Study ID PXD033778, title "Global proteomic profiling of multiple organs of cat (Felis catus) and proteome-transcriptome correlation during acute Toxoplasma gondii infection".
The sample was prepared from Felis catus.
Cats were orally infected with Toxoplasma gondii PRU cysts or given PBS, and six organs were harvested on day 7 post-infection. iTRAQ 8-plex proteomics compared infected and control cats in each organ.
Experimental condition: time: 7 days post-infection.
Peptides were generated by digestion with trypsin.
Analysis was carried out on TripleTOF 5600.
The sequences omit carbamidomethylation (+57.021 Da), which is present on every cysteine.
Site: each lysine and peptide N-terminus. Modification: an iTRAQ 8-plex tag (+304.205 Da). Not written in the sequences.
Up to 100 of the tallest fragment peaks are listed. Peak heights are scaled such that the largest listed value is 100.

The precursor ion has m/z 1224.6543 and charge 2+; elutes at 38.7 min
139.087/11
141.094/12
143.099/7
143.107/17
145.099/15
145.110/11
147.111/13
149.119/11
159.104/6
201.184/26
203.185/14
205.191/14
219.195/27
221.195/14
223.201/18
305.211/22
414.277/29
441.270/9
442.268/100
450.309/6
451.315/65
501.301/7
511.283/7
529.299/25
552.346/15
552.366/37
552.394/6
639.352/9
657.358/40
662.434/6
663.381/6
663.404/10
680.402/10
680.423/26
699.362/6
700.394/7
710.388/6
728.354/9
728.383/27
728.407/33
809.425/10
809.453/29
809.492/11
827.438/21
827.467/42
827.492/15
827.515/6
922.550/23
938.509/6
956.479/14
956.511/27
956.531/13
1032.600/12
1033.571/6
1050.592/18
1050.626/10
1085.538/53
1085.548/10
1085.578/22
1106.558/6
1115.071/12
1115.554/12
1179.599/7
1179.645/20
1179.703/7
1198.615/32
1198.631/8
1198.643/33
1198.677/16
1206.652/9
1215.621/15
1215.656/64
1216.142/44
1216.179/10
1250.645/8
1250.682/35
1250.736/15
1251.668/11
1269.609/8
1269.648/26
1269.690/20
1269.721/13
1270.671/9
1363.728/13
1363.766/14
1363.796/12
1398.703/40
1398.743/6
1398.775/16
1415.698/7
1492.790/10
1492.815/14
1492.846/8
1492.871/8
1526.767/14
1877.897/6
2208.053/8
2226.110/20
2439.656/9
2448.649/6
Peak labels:
451.315 → y1
552.366 → y2
680.423 → y3
809.453 → y4
922.550 → y5
1050.626 → y6
1179.645 → y7
1250.682 → y8
1363.766 → y9
1492.815 → y10
442.268 → b1
529.299 → b2
657.358 → b3
728.407 → b4
827.467 → b5
956.511 → b6
1085.548 → b7
1198.631 → b8
1269.690 → b9
1398.703 → b10
1526.767 → b11
663.404 → y3-NH3
1032.600 → y6-H2O
1033.571 → y6-NH3
639.352 → b3-H2O
710.388 → b4-H2O
938.509 → b6-H2O
1251.668 → b9-H2O
414.277 → a1
501.301 → a2
1215.656 → precursor-H2O^2
1216.142 → precursor-NH3^2
305.211 → whole tag
Interpretation: HSQAVEELAEQLEQTK (high, 99%)
Calculated monoisotopic mass: 2447.3117 Da
Mass error: -7.2 ppm
Intensity explained: 49%
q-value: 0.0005
Protein match: Myosin-9 (MYH9, A0ABI7YXZ1)
Residues: 1215-1230
Precursor neutral mass: 2447.294 Da
Residues whose order the peaks leave open: none